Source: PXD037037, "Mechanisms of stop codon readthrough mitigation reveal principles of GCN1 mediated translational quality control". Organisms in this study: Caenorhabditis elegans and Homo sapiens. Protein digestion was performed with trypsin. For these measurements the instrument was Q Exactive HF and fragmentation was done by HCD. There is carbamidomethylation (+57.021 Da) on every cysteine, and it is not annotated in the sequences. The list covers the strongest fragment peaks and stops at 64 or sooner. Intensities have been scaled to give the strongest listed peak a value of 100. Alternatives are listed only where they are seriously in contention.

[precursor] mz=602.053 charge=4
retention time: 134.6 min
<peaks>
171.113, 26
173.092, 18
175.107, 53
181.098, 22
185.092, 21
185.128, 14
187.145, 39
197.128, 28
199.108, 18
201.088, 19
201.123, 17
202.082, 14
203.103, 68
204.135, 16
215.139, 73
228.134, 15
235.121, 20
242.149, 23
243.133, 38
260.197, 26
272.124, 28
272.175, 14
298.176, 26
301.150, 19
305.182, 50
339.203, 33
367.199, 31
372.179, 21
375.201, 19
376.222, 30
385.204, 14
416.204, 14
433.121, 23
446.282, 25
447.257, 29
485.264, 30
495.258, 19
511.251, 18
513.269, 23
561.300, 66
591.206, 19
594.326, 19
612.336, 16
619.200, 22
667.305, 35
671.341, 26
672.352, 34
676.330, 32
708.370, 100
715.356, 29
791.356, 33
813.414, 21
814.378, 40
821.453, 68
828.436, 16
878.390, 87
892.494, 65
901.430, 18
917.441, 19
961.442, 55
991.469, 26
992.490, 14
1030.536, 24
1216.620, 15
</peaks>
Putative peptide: TTITEPHHIWPTLSDDDWIK [0.99]
Modifications: none | Chemical formula: C110H161N27O34 | Calculated mass: 2404.1699 Da | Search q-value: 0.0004 | From protein: Pre-mRNA-splicing factor 8 homolog (prp-8, P34369) | Residues: 1952-1971 | Organism: Caenorhabditis elegans | Stretches of unproven order: I3-H7, P11-T12, I19-K20
Peaks accounted for: [(260.20, "y2+ +IK"), (446.28, "y3+ +W"), (561.30, "y4+ +D"), (676.33, "y5+ +D"), (791.36, "y6+ +D"), (878.39, "y7+ +S"), (991.47, "y8+ +L"), (813.41, "y13++"), (203.10, "b2+ +TT"), (917.44, "b8+"), (1030.54, "b9+ +I"), (1216.62, "b10+ +W"), (185.09, "b2-H2O+"), (298.18, "b3-H2O+"), (175.11, "a2+"), (372.18, "int PHH"), (433.12, "int SDDD"), (485.26, "int PHHI"), (671.34, "int PHHIW")]